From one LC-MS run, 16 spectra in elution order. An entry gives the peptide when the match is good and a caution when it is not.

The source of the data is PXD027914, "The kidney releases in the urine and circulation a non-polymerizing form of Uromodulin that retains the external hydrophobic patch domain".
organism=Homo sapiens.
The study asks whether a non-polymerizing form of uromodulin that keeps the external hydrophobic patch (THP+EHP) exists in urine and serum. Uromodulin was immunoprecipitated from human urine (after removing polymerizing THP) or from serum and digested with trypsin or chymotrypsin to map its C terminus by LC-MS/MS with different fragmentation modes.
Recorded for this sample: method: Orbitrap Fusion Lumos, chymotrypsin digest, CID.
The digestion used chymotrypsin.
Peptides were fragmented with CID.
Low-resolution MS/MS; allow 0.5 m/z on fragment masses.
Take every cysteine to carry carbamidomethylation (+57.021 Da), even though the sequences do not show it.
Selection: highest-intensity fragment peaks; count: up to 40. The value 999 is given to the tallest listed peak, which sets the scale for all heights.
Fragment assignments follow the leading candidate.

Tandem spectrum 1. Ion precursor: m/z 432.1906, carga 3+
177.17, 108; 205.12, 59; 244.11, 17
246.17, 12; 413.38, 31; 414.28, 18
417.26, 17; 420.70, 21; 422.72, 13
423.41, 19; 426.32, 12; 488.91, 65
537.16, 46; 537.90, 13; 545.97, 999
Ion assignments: 413.38 = y9^3+, 177.17 = a2, 545.97 = y8^2+ or b9^2+
Leading candidate: GFNDRDNRDW
Confidence in the match: fairly confident
Other contenders: none
Modifications: none | Calculated mass: 1293.5487 Da | Intensity explained: 79% | Taxon: Homo sapiens | Observed mass: 1293.550 Da

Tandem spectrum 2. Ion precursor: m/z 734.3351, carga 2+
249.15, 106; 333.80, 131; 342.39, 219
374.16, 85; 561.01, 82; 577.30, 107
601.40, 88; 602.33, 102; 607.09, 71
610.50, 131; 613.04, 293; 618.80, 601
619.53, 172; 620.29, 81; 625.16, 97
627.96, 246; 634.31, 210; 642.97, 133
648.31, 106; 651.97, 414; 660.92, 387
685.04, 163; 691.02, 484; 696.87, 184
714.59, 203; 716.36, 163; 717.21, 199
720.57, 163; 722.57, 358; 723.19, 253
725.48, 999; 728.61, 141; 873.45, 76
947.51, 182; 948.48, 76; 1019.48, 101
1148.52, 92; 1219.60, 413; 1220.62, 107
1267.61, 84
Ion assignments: 249.15 = y2, 577.30 = y5, 648.31 = y6, 374.16 = y7^2+, 1267.61 = y12, 634.31 = y12^2+, 561.01 = b6, 1019.48 = b10, 1148.52 = b11, 1219.60 = b12, 610.50 = b12^2+, 660.92 = b13^2+, 873.45 = b9-18, 651.97 = b13-18^2+, 725.48 = precursor-18^2+, 1220.62 = b12 isotope
Leading candidate: TVSGTDCVAKEATE
Confidence in the match: confident
Other contenders: none
Modifications: only the fixed ones | Calculated mass: 1466.6559 Da | Intensity explained: 42% | Taxon: Homo sapiens | Observed mass: 1466.656 Da

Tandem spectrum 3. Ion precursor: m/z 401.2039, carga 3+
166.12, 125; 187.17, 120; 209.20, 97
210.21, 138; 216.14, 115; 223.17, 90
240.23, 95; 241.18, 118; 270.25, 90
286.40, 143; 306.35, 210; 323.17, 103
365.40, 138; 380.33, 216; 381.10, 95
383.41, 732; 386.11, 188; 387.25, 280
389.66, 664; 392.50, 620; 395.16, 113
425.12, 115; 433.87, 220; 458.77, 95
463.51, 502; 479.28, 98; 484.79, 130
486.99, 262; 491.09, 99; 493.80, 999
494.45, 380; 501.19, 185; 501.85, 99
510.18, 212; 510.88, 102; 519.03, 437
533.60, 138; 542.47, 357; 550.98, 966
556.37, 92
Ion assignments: 166.12 = y1, 223.17 = y2, 493.80 = y8^2+, 550.98 = y9^2+, 216.14 = b2, 501.19 = b4, 365.40 = b6^2+, 433.87 = b7^2+, 519.03 = b9^2+
Leading candidate: TNERVEHIGF
Confidence in the match: confident
Other contenders: none
Modifications: none | Calculated mass: 1200.5887 Da | Intensity explained: 33% | Taxon: Homo sapiens | Observed mass: 1200.590 Da

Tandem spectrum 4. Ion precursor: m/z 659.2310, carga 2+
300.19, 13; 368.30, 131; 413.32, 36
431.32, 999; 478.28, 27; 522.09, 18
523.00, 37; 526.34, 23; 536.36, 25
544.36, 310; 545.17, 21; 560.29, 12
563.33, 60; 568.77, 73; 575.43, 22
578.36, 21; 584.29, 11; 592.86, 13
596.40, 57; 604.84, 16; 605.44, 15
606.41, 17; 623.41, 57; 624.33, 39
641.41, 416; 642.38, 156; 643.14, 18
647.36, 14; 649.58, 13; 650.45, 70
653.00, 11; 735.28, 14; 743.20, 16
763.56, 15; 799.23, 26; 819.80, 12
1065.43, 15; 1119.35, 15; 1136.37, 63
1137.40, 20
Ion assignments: 575.43 = b6, 368.30 = b7^2+, 1136.37 = b11, 650.45 = precursor-18^2+, 1137.40 = b11 isotope
Leading candidate: N(deam)GDTGECTDNAY
Confidence in the match: leaning
Other contenders: none
Observed mass: 1316.447 Da

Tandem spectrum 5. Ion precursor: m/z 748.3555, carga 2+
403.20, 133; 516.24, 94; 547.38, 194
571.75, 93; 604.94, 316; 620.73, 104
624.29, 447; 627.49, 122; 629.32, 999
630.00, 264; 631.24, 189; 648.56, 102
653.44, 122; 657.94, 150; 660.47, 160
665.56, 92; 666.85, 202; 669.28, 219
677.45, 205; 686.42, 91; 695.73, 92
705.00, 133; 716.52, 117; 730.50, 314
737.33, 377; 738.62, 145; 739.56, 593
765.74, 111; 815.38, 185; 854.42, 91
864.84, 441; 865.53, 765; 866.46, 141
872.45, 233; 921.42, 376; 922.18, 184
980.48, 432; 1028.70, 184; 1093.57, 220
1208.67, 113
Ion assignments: 624.29 = y5, 737.33 = y6, 865.53 = y7, 980.48 = y8, 1093.57 = y9, 547.38 = y9^2+, 1208.67 = y10, 604.94 = y10^2+, 669.28 = y11^2+, 705.00 = y12^2+, 403.20 = b4, 516.24 = b5, 872.45 = b8, 629.32 = b11^2+, 657.94 = b12^2+, 660.47 = y11-18^2+, 854.42 = b8-18, 739.56 = precursor-18^2+, 866.46 = y7 isotope
Leading candidate: SAEDLDKLRNDGY
Confidence in the match: confident
Other contenders: none
Modifications: none | Calculated mass: 1494.6951 Da | Intensity explained: 61% | Observed mass: 1494.696 Da

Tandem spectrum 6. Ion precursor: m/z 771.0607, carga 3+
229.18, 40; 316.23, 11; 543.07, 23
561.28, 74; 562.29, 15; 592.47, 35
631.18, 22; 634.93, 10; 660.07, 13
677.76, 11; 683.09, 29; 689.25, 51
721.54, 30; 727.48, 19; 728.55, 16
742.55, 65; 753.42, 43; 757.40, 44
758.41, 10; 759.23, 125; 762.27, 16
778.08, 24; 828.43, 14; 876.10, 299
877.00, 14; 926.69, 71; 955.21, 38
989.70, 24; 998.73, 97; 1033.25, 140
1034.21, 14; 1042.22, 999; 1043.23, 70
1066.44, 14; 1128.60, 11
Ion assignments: 229.18 = y2, 561.28 = y6, 757.40 = y8, 1128.60 = y12, 592.47 = b10^2+, 742.55 = b13^2+, 778.08 = b14^2+, 876.10 = b16^2+, 926.69 = b17^2+, 955.21 = b18^2+, 998.73 = b19^2+, 1042.22 = b20^2+, 989.70 = b19-18^2+, 1033.25 = b20-18^2+, 562.29 = y6 isotope, 758.41 = y8 isotope
Leading candidate: REQREGSLQVGNEAPVTGSSPL
Confidence in the match: confident
Other contenders: none
Modifications: none | Calculated mass: 2310.1564 Da | Intensity explained: 79% | Taxon: Homo sapiens | Observed mass: 2310.160 Da

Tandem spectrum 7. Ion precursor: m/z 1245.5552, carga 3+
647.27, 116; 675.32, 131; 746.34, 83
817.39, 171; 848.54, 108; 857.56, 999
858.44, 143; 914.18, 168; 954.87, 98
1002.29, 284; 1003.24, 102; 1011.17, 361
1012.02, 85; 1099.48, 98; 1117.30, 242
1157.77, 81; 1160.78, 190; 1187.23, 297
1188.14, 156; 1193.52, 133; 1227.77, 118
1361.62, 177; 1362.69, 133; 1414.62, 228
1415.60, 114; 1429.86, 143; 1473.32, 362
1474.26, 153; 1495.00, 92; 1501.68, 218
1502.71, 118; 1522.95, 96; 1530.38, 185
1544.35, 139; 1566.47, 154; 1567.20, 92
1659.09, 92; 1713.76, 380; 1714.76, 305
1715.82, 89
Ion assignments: 647.27 = y6, 746.34 = y7, 1157.77 = y12, 1414.62 = y14, 1501.68 = y15, 1713.76 = y17, 857.56 = y17^2+, 914.18 = y18^2+, 1187.23 = y23^2+, 1429.86 = y27^2+, 1473.32 = y28^2+, 1522.95 = y29^2+, 1566.47 = y30^2+, 1659.09 = y32^2+, 1193.52 = y35^3+, 1361.62 = b14, 954.87 = b19^2+, 1011.17 = b20^2+, 1117.30 = b22^2+, 1160.78 = b23^2+, 1495.00 = b30^2+, 1544.35 = b31^2+, 1002.29 = b20-18^2+ or b20-17^2+, 1362.69 = b14 isotope, 1415.60 = y14 isotope, 1502.71 = y15 isotope, 1714.76 = y17 isotope
Leading candidate: GVSSSGQSVSSNQRPCSSDIPDSPCSGGPIVSHSGPY selected as M+1
Confidence in the match: fairly confident
Other contenders: none
Modifications: only the fixed ones | Calculated mass: 3732.6380 Da | Intensity explained: 78% | Taxon: Homo sapiens | Observed mass: 3733.644 Da (M+1 peak)

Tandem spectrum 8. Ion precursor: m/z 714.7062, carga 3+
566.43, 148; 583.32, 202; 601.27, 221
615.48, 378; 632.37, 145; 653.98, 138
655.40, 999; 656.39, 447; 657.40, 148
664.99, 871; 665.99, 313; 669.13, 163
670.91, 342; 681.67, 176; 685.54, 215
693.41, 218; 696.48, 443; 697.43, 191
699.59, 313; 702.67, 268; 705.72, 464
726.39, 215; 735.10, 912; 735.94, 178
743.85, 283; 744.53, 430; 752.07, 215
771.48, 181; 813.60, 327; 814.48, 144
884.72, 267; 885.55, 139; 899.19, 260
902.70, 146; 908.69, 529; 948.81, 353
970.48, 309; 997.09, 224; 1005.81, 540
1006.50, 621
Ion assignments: 655.40 = y6, 813.60 = y8, 615.48 = b11^2+, 664.99 = b12^2+, 743.85 = b14^2+, 899.19 = b17^2+, 948.81 = b18^2+, 1005.81 = b19^2+, 670.91 = b19^3+, 601.27 = b5-18, 726.39 = y7 or y14^2+, 656.39 = y6 isotope, 814.48 = y8 isotope
Leading candidate: REEFGAEPELAVSAPGRVNL selected as M+1
Confidence in the match: fairly confident
Other contenders: none
Modifications: none | Calculated mass: 2140.0913 Da | Intensity explained: 41% | Taxon: Homo sapiens | Observed mass: 2141.097 Da (M+1 peak)

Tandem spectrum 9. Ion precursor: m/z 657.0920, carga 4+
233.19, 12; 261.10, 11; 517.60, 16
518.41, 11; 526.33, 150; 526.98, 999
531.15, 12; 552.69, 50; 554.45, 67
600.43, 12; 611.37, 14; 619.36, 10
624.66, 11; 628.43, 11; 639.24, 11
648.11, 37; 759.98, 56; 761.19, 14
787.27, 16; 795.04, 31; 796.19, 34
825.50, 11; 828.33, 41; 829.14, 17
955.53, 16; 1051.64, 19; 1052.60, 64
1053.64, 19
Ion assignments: 554.45 = y10^2+, 796.19 = y15^2+, 795.04 = y22^3+, 759.98 = b14^2+
Leading candidate: N(deam)KTSRATQFPDGVDVRVPGFGKTF
Confidence in the match: tentative
Other contenders: NKTSRATQ(deam)FPDGVDVRVPGFGKTF (doubtful)
Observed mass: 2624.339 Da

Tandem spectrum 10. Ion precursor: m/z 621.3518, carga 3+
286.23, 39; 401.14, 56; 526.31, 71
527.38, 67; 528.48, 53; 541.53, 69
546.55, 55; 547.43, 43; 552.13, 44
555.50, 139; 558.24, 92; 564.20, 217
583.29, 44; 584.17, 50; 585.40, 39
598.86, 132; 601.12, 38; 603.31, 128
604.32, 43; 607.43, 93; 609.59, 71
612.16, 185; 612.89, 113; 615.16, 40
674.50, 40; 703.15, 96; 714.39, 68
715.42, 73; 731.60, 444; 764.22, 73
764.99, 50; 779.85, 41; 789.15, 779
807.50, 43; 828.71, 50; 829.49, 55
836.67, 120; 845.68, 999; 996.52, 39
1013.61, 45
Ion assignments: 607.43 = y5, 807.50 = y7, 674.50 = y13^2+, 703.15 = y14^2+, 731.60 = y15^2+, 789.15 = y16^2+, 845.68 = y17^2+, 564.20 = y17^3+, 286.23 = b3, 401.14 = b4, 836.67 = y17-18^2+, 558.24 = y17-18^3+
Leading candidate: TALDGGTPALSASLPIHIK
Confidence in the match: fairly confident
Other contenders: none
Modifications: none | Calculated mass: 1861.0309 Da | Intensity explained: 61% | Taxon: Homo sapiens | Observed mass: 1861.034 Da

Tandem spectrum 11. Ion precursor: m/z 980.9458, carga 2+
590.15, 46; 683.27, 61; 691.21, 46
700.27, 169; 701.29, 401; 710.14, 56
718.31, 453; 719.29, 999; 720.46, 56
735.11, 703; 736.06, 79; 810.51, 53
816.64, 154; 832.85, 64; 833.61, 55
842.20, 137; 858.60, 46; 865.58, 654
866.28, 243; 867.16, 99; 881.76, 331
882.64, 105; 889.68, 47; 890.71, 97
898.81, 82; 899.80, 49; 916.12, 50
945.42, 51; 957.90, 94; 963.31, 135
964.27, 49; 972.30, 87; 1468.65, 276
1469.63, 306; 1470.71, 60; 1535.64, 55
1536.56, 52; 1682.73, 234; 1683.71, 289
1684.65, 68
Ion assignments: 810.51 = y6, 1468.65 = y12, 735.11 = y12^2+, 816.64 = y13^2+, 590.15 = b5, 719.29 = b12^2+, 1535.64 = b13, 1682.73 = b14, 842.20 = b14^2+, 890.71 = b15^2+, 1469.63 = y12 isotope, 1536.56 = b13 isotope, 1683.71 = b14 isotope
Leading candidate: LDTYPN(deam)DETTERVFPY
Confidence in the match: fairly confident
Other contenders: none
Modifications: deamidation on N6 | Calculated mass: 1959.8738 Da | Intensity explained: 48% | Taxon: Homo sapiens | Observed mass: 1959.877 Da

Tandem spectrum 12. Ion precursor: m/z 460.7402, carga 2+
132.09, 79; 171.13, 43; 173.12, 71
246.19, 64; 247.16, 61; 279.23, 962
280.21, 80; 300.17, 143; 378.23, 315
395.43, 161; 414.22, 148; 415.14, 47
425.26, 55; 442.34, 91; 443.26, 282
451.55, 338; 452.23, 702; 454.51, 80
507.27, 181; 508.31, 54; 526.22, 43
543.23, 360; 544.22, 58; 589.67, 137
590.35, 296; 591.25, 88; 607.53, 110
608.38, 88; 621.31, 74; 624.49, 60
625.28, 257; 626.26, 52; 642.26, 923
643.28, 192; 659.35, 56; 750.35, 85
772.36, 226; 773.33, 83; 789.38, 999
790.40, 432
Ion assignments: 132.09 = y1, 279.23 = y2, 378.23 = y3, 507.27 = y4, 621.31 = y5, 750.35 = y6, 171.13 = b2, 300.17 = b3, 414.22 = b4, 543.23 = b5, 642.26 = b6, 789.38 = b7, 526.22 = b5-17, 625.28 = b6-17, 772.36 = b7-17, 451.55 = precursor-18^2+, 415.14 = b4 isotope, 508.31 = y4 isotope, 544.22 = b5 isotope, 626.26 = b6-17 isotope, 643.28 = b6 isotope, 773.33 = b7-17 isotope, 790.40 = b7 isotope
Leading candidate: GIENEVFL
Confidence in the match: confident
Other contenders: none
Modifications: none | Calculated mass: 919.4651 Da | Intensity explained: 71% | Taxon: Homo sapiens | Observed mass: 919.466 Da

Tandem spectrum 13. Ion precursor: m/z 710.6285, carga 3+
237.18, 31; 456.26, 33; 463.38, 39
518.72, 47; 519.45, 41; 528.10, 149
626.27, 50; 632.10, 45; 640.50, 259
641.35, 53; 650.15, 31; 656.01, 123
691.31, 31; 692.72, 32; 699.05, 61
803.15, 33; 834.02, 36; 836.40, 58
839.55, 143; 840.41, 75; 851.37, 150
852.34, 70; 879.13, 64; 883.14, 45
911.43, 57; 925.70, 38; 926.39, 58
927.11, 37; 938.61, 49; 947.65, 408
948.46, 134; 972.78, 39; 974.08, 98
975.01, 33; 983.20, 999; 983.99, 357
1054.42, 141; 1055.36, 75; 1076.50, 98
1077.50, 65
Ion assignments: 237.18 = y2, 851.37 = y7, 1076.50 = y9, 691.31 = b5, 463.38 = b7^2+, 1054.42 = b8, 528.10 = b8^2+, 640.50 = b10^2+, 839.55 = b13^2+, 883.14 = b14^2+, 947.65 = b15^2+, 983.20 = b16^2+, 518.72 = b8-18^2+, 974.08 = b16-18^2+, 852.34 = y7 isotope, 1055.36 = b8 isotope, 1077.50 = y9 isotope
Leading candidate: RCVCN(deam)FSEPQPDWSEAF
Confidence in the match: fairly confident
Other contenders: none
Modifications: deamidation on N5 | Calculated mass: 2128.8619 Da | Intensity explained: 65% | Taxon: Homo sapiens | Observed mass: 2128.864 Da

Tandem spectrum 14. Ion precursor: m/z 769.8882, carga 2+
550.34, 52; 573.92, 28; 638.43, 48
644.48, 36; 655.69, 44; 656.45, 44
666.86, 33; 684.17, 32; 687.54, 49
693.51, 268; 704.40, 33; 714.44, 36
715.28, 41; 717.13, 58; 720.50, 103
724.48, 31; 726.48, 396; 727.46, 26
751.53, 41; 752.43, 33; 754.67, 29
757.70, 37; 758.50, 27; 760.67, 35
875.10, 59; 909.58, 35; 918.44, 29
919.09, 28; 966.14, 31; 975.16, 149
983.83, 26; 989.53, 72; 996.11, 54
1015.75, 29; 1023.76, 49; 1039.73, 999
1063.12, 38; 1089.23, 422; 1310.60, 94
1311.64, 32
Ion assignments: nothing assigned
Leading candidate: unknown
Observed mass: 1537.762 Da

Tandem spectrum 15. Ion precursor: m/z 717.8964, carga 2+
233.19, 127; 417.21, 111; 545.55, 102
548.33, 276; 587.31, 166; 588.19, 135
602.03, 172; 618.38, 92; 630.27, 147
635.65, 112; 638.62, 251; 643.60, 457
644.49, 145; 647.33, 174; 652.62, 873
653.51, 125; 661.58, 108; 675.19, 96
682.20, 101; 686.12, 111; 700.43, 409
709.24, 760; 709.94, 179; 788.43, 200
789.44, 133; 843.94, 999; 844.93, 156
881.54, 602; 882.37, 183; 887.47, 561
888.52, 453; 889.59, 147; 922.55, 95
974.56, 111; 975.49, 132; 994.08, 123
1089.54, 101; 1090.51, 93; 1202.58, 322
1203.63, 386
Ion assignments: 233.19 = y2, 548.33 = y5, 647.33 = y6, 661.58 = y12^2+, 618.38 = b5, 675.19 = b6, 788.43 = b7, 887.47 = b8, 974.56 = b9, 1089.54 = b10, 1202.58 = b11, 602.03 = b11^2+, 630.27 = y6-17, 652.62 = b12^2+ or y12-18^2+, 709.24 = precursor-18^2+
Leading candidate: INDFKGLVSN(deam)LTL
Confidence in the match: fairly confident
Other contenders: none
Modifications: deamidation on N10 | Calculated mass: 1433.7766 Da | Intensity explained: 41% | Taxon: Homo sapiens | Observed mass: 1433.778 Da

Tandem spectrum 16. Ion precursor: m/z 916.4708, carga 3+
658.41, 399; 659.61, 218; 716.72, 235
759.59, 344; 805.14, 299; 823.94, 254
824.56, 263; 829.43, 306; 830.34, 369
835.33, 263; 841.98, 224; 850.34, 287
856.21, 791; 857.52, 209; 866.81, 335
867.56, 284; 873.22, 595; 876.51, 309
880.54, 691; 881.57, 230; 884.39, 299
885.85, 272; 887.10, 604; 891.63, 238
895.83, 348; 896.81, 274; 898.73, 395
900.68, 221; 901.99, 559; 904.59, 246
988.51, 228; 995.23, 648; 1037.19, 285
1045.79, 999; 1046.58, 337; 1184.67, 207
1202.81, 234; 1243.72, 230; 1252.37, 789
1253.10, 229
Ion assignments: 658.41 = y6, 759.59 = y7, 988.51 = y9, 716.72 = b13^2+, 823.94 = b16^2+, 880.54 = b17^2+, 995.23 = b19^2+, 1045.79 = b20^2+, 1202.81 = b23^2+, 1252.37 = b24^2+, 659.61 = y6 isotope
Leading candidate: FSEGKNQEVIDAISGAITQTPGCVLL
Confidence in the match: fairly confident
Other contenders: none
Modifications: only the fixed ones | Calculated mass: 2746.3847 Da | Intensity explained: 35% | Taxon: Homo sapiens | Observed mass: 2746.391 Da